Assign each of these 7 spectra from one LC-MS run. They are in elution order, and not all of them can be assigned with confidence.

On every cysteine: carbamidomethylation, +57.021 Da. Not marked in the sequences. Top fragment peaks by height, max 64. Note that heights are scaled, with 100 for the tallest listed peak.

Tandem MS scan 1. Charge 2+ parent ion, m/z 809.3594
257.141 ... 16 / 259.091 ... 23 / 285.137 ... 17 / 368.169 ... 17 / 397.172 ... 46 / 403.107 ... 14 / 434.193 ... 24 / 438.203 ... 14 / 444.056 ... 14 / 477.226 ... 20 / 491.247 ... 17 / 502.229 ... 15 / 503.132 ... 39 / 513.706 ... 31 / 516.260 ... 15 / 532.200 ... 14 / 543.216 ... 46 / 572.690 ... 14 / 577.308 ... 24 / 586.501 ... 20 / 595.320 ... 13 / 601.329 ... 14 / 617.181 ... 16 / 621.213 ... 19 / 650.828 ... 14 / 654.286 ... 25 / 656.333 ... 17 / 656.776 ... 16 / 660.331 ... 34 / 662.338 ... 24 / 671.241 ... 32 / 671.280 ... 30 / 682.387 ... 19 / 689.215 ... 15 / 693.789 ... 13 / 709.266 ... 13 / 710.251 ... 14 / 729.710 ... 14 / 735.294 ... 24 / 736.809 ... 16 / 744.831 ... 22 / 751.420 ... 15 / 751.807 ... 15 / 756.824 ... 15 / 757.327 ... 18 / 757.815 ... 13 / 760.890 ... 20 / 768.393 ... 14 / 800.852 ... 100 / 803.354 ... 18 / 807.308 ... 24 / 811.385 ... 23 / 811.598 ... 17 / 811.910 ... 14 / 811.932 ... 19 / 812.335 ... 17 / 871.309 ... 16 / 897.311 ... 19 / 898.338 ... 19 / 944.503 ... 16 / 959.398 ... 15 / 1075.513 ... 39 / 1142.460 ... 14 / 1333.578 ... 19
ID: HFEEQSAEQQQEK (strong, 90%)
Assigned peaks:
257.141 ... 16 (a2) / 259.091 ... 23 (n/a) / 285.137 ... 17 (b2) / 368.169 ... 17 (n/a) / 397.172 ... 46 (n/a) / 403.107 ... 14 (n/a) / 434.193 ... 24 (n/a) / 438.203 ... 14 (n/a) / 444.056 ... 14 (n/a) / 477.226 ... 20 (n/a) / 491.247 ... 17 (n/a) / 502.229 ... 15 (n/a) / 503.132 ... 39 (n/a) / 513.706 ... 31 (n/a) / 516.260 ... 15 (n/a) / 532.200 ... 14 (n/a) / 543.216 ... 46 (b4) / 572.690 ... 14 (n/a) / 577.308 ... 24 (n/a) / 586.501 ... 20 (n/a) / 595.320 ... 13 (n/a) / 601.329 ... 14 (n/a) / 617.181 ... 16 (n/a) / 621.213 ... 19 (n/a) / 650.828 ... 14 (n/a) / 654.286 ... 25 (n/a) / 656.333 ... 17 (n/a) / 656.776 ... 16 (n/a) / 660.331 ... 34 (y5) / 662.338 ... 24 (n/a) / 671.241 ... 32 (n/a) / 671.280 ... 30 (b5) / 682.387 ... 19 (n/a) / 689.215 ... 15 (n/a) / 693.789 ... 13 (n/a) / 709.266 ... 13 (n/a) / 710.251 ... 14 (n/a) / 729.710 ... 14 (n/a) / 735.294 ... 24 (n/a) / 736.809 ... 16 (n/a) / 744.831 ... 22 (n/a) / 751.420 ... 15 (n/a) / 751.807 ... 15 (n/a) / 756.824 ... 15 (n/a) / 757.327 ... 18 (n/a) / 757.815 ... 13 (n/a) / 760.890 ... 20 (n/a) / 768.393 ... 14 (n/a) / 800.852 ... 100 (prec-NH3(2+)) / 803.354 ... 18 (n/a) / 807.308 ... 24 (n/a) / 811.385 ... 23 (n/a) / 811.598 ... 17 (n/a) / 811.910 ... 14 (n/a) / 811.932 ... 19 (n/a) / 812.335 ... 17 (b7-NH3) / 871.309 ... 16 (n/a) / 897.311 ... 19 (n/a) / 898.338 ... 19 (n/a) / 944.503 ... 16 (n/a) / 959.398 ... 15 (n/a) / 1075.513 ... 39 (y9) / 1142.460 ... 14 (n/a) / 1333.578 ... 19 (y11)

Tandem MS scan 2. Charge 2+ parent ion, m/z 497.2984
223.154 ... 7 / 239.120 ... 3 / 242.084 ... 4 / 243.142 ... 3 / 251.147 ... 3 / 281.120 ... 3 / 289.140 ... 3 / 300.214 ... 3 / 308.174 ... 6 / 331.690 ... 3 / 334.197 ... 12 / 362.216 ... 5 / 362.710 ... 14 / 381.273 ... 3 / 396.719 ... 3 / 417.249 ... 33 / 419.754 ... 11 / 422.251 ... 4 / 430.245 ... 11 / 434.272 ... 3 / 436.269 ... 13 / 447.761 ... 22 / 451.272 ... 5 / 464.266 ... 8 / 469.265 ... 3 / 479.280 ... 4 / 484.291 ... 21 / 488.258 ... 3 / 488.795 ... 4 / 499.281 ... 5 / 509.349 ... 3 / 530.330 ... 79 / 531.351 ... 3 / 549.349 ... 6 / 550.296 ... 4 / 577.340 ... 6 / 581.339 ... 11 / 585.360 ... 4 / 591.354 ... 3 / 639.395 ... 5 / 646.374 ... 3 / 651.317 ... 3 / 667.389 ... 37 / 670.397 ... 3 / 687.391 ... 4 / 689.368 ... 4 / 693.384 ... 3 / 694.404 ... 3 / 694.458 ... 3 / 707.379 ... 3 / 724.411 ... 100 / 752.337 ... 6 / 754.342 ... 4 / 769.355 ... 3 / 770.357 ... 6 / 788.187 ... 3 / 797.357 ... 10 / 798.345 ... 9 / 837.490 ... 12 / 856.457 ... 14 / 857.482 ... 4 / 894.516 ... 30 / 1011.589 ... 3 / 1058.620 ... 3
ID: VGIGHIIER (very strong, 99%)
Assigned peaks:
223.154 ... 7 (n/a) / 239.120 ... 3 (n/a) / 242.084 ... 4 (n/a) / 243.142 ... 3 (n/a) / 251.147 ... 3 (n/a) / 281.120 ... 3 (n/a) / 289.140 ... 3 (n/a) / 300.214 ... 3 (n/a) / 308.174 ... 6 (internal-IGH) / 331.690 ... 3 (n/a) / 334.197 ... 12 (y5(2+)) / 362.216 ... 5 (n/a) / 362.710 ... 14 (y6(2+)) / 381.273 ... 3 (n/a) / 396.719 ... 3 (n/a) / 417.249 ... 33 (y3) / 419.754 ... 11 (n/a) / 422.251 ... 4 (n/a) / 430.245 ... 11 (n/a) / 434.272 ... 3 (n/a) / 436.269 ... 13 (a5) / 447.761 ... 22 (y8(2+)) / 451.272 ... 5 (n/a) / 464.266 ... 8 (b5) / 469.265 ... 3 (n/a) / 479.280 ... 4 (n/a) / 484.291 ... 21 (n/a) / 488.258 ... 3 (n/a) / 488.795 ... 4 (n/a) / 499.281 ... 5 (n/a) / 509.349 ... 3 (n/a) / 530.330 ... 79 (y4) / 531.351 ... 3 (n/a) / 549.349 ... 6 (a6) / 550.296 ... 4 (n/a) / 577.340 ... 6 (b6) / 581.339 ... 11 (n/a) / 585.360 ... 4 (n/a) / 591.354 ... 3 (n/a) / 639.395 ... 5 (n/a) / 646.374 ... 3 (n/a) / 651.317 ... 3 (n/a) / 667.389 ... 37 (y5) / 670.397 ... 3 (n/a) / 687.391 ... 4 (n/a) / 689.368 ... 4 (n/a) / 693.384 ... 3 (n/a) / 694.404 ... 3 (n/a) / 694.458 ... 3 (n/a) / 707.379 ... 3 (y6-NH3) / 724.411 ... 100 (y6) / 752.337 ... 6 (n/a) / 754.342 ... 4 (n/a) / 769.355 ... 3 (n/a) / 770.357 ... 6 (n/a) / 788.187 ... 3 (n/a) / 797.357 ... 10 (n/a) / 798.345 ... 9 (n/a) / 837.490 ... 12 (y7) / 856.457 ... 14 (n/a) / 857.482 ... 4 (n/a) / 894.516 ... 30 (y8) / 1011.589 ... 3 (n/a) / 1058.620 ... 3 (n/a)

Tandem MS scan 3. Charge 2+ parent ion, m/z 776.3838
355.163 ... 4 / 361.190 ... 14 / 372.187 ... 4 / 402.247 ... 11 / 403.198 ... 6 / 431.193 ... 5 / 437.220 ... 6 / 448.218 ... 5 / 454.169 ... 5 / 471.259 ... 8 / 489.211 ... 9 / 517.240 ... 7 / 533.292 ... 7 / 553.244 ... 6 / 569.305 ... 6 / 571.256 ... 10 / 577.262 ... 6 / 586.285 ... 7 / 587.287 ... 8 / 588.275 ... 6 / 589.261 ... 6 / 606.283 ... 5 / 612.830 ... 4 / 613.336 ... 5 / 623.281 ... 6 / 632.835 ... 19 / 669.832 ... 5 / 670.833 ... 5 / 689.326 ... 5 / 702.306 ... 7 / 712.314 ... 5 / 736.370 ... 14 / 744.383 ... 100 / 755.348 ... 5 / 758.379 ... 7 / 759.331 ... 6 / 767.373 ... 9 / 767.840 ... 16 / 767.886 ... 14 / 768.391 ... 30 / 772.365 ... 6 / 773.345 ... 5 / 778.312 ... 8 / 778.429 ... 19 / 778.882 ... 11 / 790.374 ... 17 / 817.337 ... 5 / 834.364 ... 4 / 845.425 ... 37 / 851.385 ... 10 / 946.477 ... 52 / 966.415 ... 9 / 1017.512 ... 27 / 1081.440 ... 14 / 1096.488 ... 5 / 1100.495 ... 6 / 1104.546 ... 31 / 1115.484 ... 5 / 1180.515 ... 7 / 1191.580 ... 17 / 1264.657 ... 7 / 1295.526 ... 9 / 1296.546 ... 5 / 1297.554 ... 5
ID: VNFSSATTPNMVQR (very strong, 99%)
Assigned peaks:
355.163 ... 4 (n/a) / 361.190 ... 14 (b3) / 372.187 ... 4 (n/a) / 402.247 ... 11 (y3) / 403.198 ... 6 (n/a) / 431.193 ... 5 (b4-NH3) / 437.220 ... 6 (n/a) / 448.218 ... 5 (b4) / 454.169 ... 5 (n/a) / 471.259 ... 8 (n/a) / 489.211 ... 9 (n/a) / 517.240 ... 7 (b5-H2O) / 533.292 ... 7 (y4) / 553.244 ... 6 (n/a) / 569.305 ... 6 (n/a) / 571.256 ... 10 (n/a) / 577.262 ... 6 (n/a) / 586.285 ... 7 (n/a) / 587.287 ... 8 (y11-H2O(2+)) / 588.275 ... 6 (b6-H2O) / 589.261 ... 6 (b6-NH3) / 606.283 ... 5 (b6) / 612.830 ... 4 (n/a) / 613.336 ... 5 (n/a) / 623.281 ... 6 (n/a) / 632.835 ... 19 (n/a) / 669.832 ... 5 (y12(2+)) / 670.833 ... 5 (n/a) / 689.326 ... 5 (b7-H2O) / 702.306 ... 7 (n/a) / 712.314 ... 5 (n/a) / 736.370 ... 14 (n/a) / 744.383 ... 100 (y6) / 755.348 ... 5 (n/a) / 758.379 ... 7 (n/a) / 759.331 ... 6 (n/a) / 767.373 ... 9 (prec-H2O(2+)) / 767.840 ... 16 (n/a) / 767.886 ... 14 (n/a) / 768.391 ... 30 (n/a) / 772.365 ... 6 (n/a) / 773.345 ... 5 (n/a) / 778.312 ... 8 (n/a) / 778.429 ... 19 (n/a) / 778.882 ... 11 (n/a) / 790.374 ... 17 (b8-H2O) / 817.337 ... 5 (n/a) / 834.364 ... 4 (n/a) / 845.425 ... 37 (y7) / 851.385 ... 10 (n/a) / 946.477 ... 52 (y8) / 966.415 ... 9 (n/a) / 1017.512 ... 27 (y9) / 1081.440 ... 14 (n/a) / 1096.488 ... 5 (n/a) / 1100.495 ... 6 (n/a) / 1104.546 ... 31 (y10) / 1115.484 ... 5 (n/a) / 1180.515 ... 7 (n/a) / 1191.580 ... 17 (y11) / 1264.657 ... 7 (n/a) / 1295.526 ... 9 (n/a) / 1296.546 ... 5 (n/a) / 1297.554 ... 5 (n/a)
Another precursor seems to contribute: KQDVDDDLADFDR (2+, m/z 776.35): b3 372.187, b4 471.259, b5 586.285, y5 623.281, y7 851.385, y8 966.415, y9 1081.440, b10 1115.484, y10 1180.515

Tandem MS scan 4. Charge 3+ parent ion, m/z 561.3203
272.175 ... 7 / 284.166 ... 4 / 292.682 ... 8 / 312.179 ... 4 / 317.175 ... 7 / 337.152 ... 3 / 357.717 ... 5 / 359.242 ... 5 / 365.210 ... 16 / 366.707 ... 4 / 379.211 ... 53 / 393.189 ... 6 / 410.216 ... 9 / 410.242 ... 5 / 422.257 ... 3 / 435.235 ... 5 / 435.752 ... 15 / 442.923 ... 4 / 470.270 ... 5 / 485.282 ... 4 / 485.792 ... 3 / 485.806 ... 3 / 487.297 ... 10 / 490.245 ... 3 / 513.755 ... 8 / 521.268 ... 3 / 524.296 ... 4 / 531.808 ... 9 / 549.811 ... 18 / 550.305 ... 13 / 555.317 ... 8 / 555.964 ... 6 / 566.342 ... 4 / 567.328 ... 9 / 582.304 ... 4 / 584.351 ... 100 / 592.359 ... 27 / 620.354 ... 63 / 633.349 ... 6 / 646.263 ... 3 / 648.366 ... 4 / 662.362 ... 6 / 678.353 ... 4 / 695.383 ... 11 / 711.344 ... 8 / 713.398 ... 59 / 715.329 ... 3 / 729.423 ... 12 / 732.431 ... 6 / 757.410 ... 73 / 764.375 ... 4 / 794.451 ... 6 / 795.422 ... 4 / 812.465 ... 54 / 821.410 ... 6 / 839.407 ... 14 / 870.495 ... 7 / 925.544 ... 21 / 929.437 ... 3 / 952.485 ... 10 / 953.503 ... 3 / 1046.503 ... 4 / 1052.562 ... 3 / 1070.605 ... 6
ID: LPYIPEVLTIPDPSK (weak, 40%); or LPYIPEVTLIPDPSK (very weak, 15%); or another sequence or form (weak, 45%)
Assigned peaks for the first candidate:
272.175 ... 7 (n/a) / 284.166 ... 4 (n/a) / 292.682 ... 8 (n/a) / 312.179 ... 4 (n/a) / 317.175 ... 7 (n/a) / 337.152 ... 3 (n/a) / 357.717 ... 5 (n/a) / 359.242 ... 5 (n/a) / 365.210 ... 16 (n/a) / 366.707 ... 4 (n/a) / 379.211 ... 53 (y7(2+)) / 393.189 ... 6 (n/a) / 410.216 ... 9 (n/a) / 410.242 ... 5 (n/a) / 422.257 ... 3 (n/a) / 435.235 ... 5 (n/a) / 435.752 ... 15 (y8(2+)) / 442.923 ... 4 (n/a) / 470.270 ... 5 (n/a) / 485.282 ... 4 (y9(2+)) / 485.792 ... 3 (n/a) / 485.806 ... 3 (n/a) / 487.297 ... 10 (b4) / 490.245 ... 3 (n/a) / 513.755 ... 8 (n/a) / 521.268 ... 3 (n/a) / 524.296 ... 4 (n/a) / 531.808 ... 9 (n/a) / 549.811 ... 18 (y10(2+)) / 550.305 ... 13 (n/a) / 555.317 ... 8 (prec-H2O(3+)) / 555.964 ... 6 (n/a) / 566.342 ... 4 (b5-H2O) / 567.328 ... 9 (n/a) / 582.304 ... 4 (n/a) / 584.351 ... 100 (b5) / 592.359 ... 27 (n/a) / 620.354 ... 63 (n/a) / 633.349 ... 6 (n/a) / 646.263 ... 3 (n/a) / 648.366 ... 4 (n/a) / 662.362 ... 6 (n/a) / 678.353 ... 4 (n/a) / 695.383 ... 11 (b6-H2O) / 711.344 ... 8 (n/a) / 713.398 ... 59 (b6) / 715.329 ... 3 (n/a) / 729.423 ... 12 (n/a) / 732.431 ... 6 (n/a) / 757.410 ... 73 (y7) / 764.375 ... 4 (n/a) / 794.451 ... 6 (b7-H2O) / 795.422 ... 4 (n/a) / 812.465 ... 54 (b7) / 821.410 ... 6 (n/a) / 839.407 ... 14 (n/a) / 870.495 ... 7 (y8) / 925.544 ... 21 (b8) / 929.437 ... 3 (n/a) / 952.485 ... 10 (n/a) / 953.503 ... 3 (n/a) / 1046.503 ... 4 (n/a) / 1052.562 ... 3 (n/a) / 1070.605 ... 6 (n/a)

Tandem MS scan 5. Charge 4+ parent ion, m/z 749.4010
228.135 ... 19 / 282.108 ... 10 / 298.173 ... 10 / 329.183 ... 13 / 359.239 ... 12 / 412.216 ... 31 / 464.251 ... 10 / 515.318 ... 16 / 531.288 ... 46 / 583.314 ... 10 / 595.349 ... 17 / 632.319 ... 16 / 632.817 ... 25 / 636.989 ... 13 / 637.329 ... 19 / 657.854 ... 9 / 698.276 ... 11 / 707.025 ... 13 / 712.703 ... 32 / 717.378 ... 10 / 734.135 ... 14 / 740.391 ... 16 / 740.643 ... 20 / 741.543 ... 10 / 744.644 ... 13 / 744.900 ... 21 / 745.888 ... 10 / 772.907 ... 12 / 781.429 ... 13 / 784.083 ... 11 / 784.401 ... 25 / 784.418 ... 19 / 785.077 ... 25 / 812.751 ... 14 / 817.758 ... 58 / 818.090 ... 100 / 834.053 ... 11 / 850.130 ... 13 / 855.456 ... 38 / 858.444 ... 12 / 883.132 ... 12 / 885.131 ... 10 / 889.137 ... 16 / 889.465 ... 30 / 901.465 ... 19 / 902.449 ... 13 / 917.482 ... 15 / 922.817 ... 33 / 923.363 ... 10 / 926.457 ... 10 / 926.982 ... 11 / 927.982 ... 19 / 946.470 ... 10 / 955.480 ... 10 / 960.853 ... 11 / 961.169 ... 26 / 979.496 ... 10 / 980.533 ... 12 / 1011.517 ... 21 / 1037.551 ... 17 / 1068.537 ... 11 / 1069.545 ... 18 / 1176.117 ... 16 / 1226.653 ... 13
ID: INTTLTTLDLTGNEIEVEGAQHLGDALR (strong, 90%)
Assigned peaks:
228.135 ... 19 (b2) / 282.108 ... 10 (n/a) / 298.173 ... 10 (n/a) / 329.183 ... 13 (b3) / 359.239 ... 12 (y3) / 412.216 ... 31 (b4-H2O) / 464.251 ... 10 (n/a) / 515.318 ... 16 (n/a) / 531.288 ... 46 (y5) / 583.314 ... 10 (n/a) / 595.349 ... 17 (n/a) / 632.319 ... 16 (n/a) / 632.817 ... 25 (n/a) / 636.989 ... 13 (y18(3+)) / 637.329 ... 19 (y18(3+) M+1) / 657.854 ... 9 (n/a) / 698.276 ... 11 (n/a) / 707.025 ... 13 (n/a) / 712.703 ... 32 (n/a) / 717.378 ... 10 (n/a) / 734.135 ... 14 (n/a) / 740.391 ... 16 (n/a) / 740.643 ... 20 (n/a) / 741.543 ... 10 (n/a) / 744.644 ... 13 (n/a) / 744.900 ... 21 (prec-H2O(4+)) / 745.888 ... 10 (y14-NH3(2+)) / 772.907 ... 12 (n/a) / 781.429 ... 13 (y7) / 784.083 ... 11 (n/a) / 784.401 ... 25 (y22(3+)) / 784.418 ... 19 (n/a) / 785.077 ... 25 (n/a) / 812.751 ... 14 (n/a) / 817.758 ... 58 (n/a) / 818.090 ... 100 (y23(3+)) / 834.053 ... 11 (n/a) / 850.130 ... 13 (n/a) / 855.456 ... 38 (n/a) / 858.444 ... 12 (n/a) / 883.132 ... 12 (n/a) / 885.131 ... 10 (n/a) / 889.137 ... 16 (n/a) / 889.465 ... 30 (y25(3+)) / 901.465 ... 19 (n/a) / 902.449 ... 13 (n/a) / 917.482 ... 15 (n/a) / 922.817 ... 33 (n/a) / 923.363 ... 10 (n/a) / 926.457 ... 10 (n/a) / 926.982 ... 11 (n/a) / 927.982 ... 19 (n/a) / 946.470 ... 10 (y18-NH3(2+)) / 955.480 ... 10 (n/a) / 960.853 ... 11 (n/a) / 961.169 ... 26 (y27(3+)) / 979.496 ... 10 (n/a) / 980.533 ... 12 (y9) / 1011.517 ... 21 (y19(2+)) / 1037.551 ... 17 (y10) / 1068.537 ... 11 (n/a) / 1069.545 ... 18 (n/a) / 1176.117 ... 16 (y22(2+)) / 1226.653 ... 13 (b12-H2O)

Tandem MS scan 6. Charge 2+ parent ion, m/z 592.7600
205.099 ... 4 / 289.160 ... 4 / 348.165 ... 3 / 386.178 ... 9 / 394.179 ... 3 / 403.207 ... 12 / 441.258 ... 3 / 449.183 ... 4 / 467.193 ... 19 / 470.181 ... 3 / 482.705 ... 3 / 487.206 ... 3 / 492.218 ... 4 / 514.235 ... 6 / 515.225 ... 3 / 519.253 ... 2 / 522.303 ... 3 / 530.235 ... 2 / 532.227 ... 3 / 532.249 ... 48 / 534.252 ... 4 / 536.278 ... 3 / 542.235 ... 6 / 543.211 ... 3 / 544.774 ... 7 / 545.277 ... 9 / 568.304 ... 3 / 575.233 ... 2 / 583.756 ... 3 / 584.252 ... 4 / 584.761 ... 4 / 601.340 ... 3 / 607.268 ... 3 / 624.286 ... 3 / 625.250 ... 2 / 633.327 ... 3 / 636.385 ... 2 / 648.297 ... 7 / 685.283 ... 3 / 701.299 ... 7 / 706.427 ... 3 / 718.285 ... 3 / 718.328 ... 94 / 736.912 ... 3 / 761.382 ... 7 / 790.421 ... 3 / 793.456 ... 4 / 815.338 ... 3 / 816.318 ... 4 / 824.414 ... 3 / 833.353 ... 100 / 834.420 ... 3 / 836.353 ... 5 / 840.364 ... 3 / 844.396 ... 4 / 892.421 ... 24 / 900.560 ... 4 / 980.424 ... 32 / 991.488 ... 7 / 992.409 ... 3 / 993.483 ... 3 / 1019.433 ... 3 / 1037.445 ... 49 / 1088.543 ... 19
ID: FGFDWENNR (very strong, 99%)
Assigned peaks:
205.099 ... 4 (b2) / 289.160 ... 4 (y2) / 348.165 ... 3 (n/a) / 386.178 ... 9 (y3-NH3) / 394.179 ... 3 (n/a) / 403.207 ... 12 (y3) / 441.258 ... 3 (n/a) / 449.183 ... 4 (b4-H2O) / 467.193 ... 19 (b4) / 470.181 ... 3 (n/a) / 482.705 ... 3 (n/a) / 487.206 ... 3 (n/a) / 492.218 ... 4 (n/a) / 514.235 ... 6 (y4-H2O) / 515.225 ... 3 (y4-NH3) / 519.253 ... 2 (n/a) / 522.303 ... 3 (n/a) / 530.235 ... 2 (n/a) / 532.227 ... 3 (n/a) / 532.249 ... 48 (y4) / 534.252 ... 4 (n/a) / 536.278 ... 3 (n/a) / 542.235 ... 6 (n/a) / 543.211 ... 3 (n/a) / 544.774 ... 7 (n/a) / 545.277 ... 9 (n/a) / 568.304 ... 3 (n/a) / 575.233 ... 2 (n/a) / 583.756 ... 3 (prec-H2O(2+)) / 584.252 ... 4 (prec-NH3(2+)) / 584.761 ... 4 (n/a) / 601.340 ... 3 (n/a) / 607.268 ... 3 (n/a) / 624.286 ... 3 (n/a) / 625.250 ... 2 (n/a) / 633.327 ... 3 (n/a) / 636.385 ... 2 (n/a) / 648.297 ... 7 (n/a) / 685.283 ... 3 (n/a) / 701.299 ... 7 (y5-NH3) / 706.427 ... 3 (n/a) / 718.285 ... 3 (n/a) / 718.328 ... 94 (y5) / 736.912 ... 3 (n/a) / 761.382 ... 7 (n/a) / 790.421 ... 3 (n/a) / 793.456 ... 4 (n/a) / 815.338 ... 3 (y6-H2O) / 816.318 ... 4 (n/a) / 824.414 ... 3 (n/a) / 833.353 ... 100 (y6) / 834.420 ... 3 (n/a) / 836.353 ... 5 (n/a) / 840.364 ... 3 (n/a) / 844.396 ... 4 (n/a) / 892.421 ... 24 (n/a) / 900.560 ... 4 (n/a) / 980.424 ... 32 (y7) / 991.488 ... 7 (n/a) / 992.409 ... 3 (n/a) / 993.483 ... 3 (n/a) / 1019.433 ... 3 (y8-H2O) / 1037.445 ... 49 (y8) / 1088.543 ... 19 (n/a)

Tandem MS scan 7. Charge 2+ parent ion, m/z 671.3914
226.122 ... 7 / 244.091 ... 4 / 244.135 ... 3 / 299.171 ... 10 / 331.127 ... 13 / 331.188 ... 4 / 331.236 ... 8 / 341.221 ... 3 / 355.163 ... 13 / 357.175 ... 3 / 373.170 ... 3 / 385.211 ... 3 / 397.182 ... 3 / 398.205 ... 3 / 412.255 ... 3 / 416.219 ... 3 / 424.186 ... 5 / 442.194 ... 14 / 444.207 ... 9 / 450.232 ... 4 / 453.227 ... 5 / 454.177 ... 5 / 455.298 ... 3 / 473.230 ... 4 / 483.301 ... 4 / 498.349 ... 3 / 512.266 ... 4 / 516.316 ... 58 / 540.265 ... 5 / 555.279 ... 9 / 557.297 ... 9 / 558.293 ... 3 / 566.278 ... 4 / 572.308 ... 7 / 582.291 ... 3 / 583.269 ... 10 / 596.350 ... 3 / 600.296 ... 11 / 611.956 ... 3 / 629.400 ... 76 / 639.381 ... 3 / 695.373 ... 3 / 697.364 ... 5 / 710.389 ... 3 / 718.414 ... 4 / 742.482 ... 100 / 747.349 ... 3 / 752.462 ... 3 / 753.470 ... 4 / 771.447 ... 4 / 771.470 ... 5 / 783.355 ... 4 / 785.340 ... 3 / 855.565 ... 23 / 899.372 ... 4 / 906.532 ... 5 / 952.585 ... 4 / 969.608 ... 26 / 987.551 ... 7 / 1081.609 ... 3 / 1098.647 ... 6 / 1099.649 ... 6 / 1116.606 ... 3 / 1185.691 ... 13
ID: GVSENILLGQLAK (very strong, 99%)
Assigned peaks:
226.122 ... 7 (b3-H2O) / 244.091 ... 4 (internal-EN) / 244.135 ... 3 (n/a) / 299.171 ... 10 (internal-LGQ) / 331.127 ... 13 (internal-SEN) / 331.188 ... 4 (n/a) / 331.236 ... 8 (y3) / 341.221 ... 3 (n/a) / 355.163 ... 13 (b4-H2O) / 357.175 ... 3 (internal-ENI) / 373.170 ... 3 (b4) / 385.211 ... 3 (n/a) / 397.182 ... 3 (n/a) / 398.205 ... 3 (n/a) / 412.255 ... 3 (internal-LLGQ) / 416.219 ... 3 (n/a) / 424.186 ... 5 (n/a) / 442.194 ... 14 (n/a) / 444.207 ... 9 (internal-SENI) / 450.232 ... 4 (n/a) / 453.227 ... 5 (n/a) / 454.177 ... 5 (n/a) / 455.298 ... 3 (n/a) / 473.230 ... 4 (n/a) / 483.301 ... 4 (n/a) / 498.349 ... 3 (n/a) / 512.266 ... 4 (n/a) / 516.316 ... 58 (y5) / 540.265 ... 5 (n/a) / 555.279 ... 9 (n/a) / 557.297 ... 9 (n/a) / 558.293 ... 3 (n/a) / 566.278 ... 4 (n/a) / 572.308 ... 7 (n/a) / 582.291 ... 3 (b6-H2O) / 583.269 ... 10 (b6-NH3) / 596.350 ... 3 (n/a) / 600.296 ... 11 (b6) / 611.956 ... 3 (n/a) / 629.400 ... 76 (y6) / 639.381 ... 3 (n/a) / 695.373 ... 3 (b7-H2O) / 697.364 ... 5 (n/a) / 710.389 ... 3 (n/a) / 718.414 ... 4 (n/a) / 742.482 ... 100 (y7) / 747.349 ... 3 (n/a) / 752.462 ... 3 (n/a) / 753.470 ... 4 (n/a) / 771.447 ... 4 (n/a) / 771.470 ... 5 (n/a) / 783.355 ... 4 (n/a) / 785.340 ... 3 (n/a) / 855.565 ... 23 (y8) / 899.372 ... 4 (n/a) / 906.532 ... 5 (n/a) / 952.585 ... 4 (y9-NH3) / 969.608 ... 26 (y9) / 987.551 ... 7 (n/a) / 1081.609 ... 3 (y10-NH3) / 1098.647 ... 6 (y10) / 1099.649 ... 6 (y10 M+1) / 1116.606 ... 3 (n/a) / 1185.691 ... 13 (y11)

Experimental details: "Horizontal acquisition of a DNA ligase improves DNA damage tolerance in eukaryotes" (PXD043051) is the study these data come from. Organism of origin: Adineta vaga. Conditions of this sample: material: whole animal soluble protein extract. Peptides were produced with trypsin as the protease. Spectra were acquired on timsTOF Pro.